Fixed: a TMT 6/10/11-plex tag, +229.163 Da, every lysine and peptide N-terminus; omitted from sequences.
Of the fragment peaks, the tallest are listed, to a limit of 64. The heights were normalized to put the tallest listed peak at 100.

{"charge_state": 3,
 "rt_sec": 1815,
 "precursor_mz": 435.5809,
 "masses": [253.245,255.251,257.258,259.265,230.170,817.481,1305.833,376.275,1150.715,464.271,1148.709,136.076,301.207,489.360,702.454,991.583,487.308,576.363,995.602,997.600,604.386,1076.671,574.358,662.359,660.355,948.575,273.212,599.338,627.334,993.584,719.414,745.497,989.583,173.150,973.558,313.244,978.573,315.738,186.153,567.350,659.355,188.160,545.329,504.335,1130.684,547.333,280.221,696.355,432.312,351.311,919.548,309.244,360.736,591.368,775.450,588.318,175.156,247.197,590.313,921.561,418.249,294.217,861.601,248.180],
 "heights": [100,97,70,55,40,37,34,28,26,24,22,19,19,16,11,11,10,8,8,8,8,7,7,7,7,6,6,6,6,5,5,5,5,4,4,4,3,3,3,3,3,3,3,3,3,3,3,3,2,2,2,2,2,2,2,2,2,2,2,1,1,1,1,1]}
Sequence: AYYSSQK (prob. 98%)
Elemental formula: C54[13C]8H95N11[15N]2O17
Error: +2.4 ppm
Cleavages seen: 6 of 6
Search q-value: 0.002
From protein: DUF7733 domain-containing protein (KIW84_065345, A0A9D5AA18)
Precursor neutral mass: 1303.721 Da
Order taken from the database: none
Fragment assignments: 230.170 [tag ion], 376.275 [y1], 464.271 [b2], 136.076 [imm Y], 301.207 [b1], 487.308 [y2-NH3], 273.212 [a1], 599.338 [a3], 627.334 [b3], 504.335 [y2], 696.355 [b4-H2O], 591.368 [y3]

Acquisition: The sample was prepared from Lathyrus oleraceus subsp. oleraceus. Experimental condition: material: seed protein isolate. The proteins had been digested by trypsin. Recorded on Q Exactive.